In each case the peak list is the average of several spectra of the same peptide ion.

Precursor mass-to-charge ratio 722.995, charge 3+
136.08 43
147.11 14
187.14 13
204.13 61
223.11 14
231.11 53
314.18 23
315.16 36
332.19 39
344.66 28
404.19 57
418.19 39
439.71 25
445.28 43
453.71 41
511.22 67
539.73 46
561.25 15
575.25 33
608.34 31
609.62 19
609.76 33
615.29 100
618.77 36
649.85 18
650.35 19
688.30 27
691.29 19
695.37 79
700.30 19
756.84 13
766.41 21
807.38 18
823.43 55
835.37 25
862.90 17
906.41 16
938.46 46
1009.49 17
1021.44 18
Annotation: 147.11 (y1 +K), 204.13 (y2 +G), 332.19 (y3 +Q), 445.28 (y4 +L), 608.34 (y5 +Y), 695.37 (y6 +S), 766.41 (y7 +A), 823.43 (y8 +G), 938.46 (y9 +D), 1009.49 (y10 +A), 807.38 (y15(2+)), 314.18 (y3-H2O), 315.16 (y3-NH3), 136.08 (Imm-Y)
Possible sequences:
- CRFM(ox)GRDEFADGASYLQGK - 0.99
PTMs: oxidation on M4 | Molecular formula: C92H139N27O30S2 | Monoisotopic mass: 2165.9623 Da | Bond coverage: 11 of 18 | Protein match: Ketol-acid reductoisomerase (NADP(+)) (ilvC, P05793) | Residues: 20-38 | Residues whose order the peaks leave open: C1-M4, G5-F9

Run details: The sample under study is from Escherichia coli. Which fragmentation method? HCD.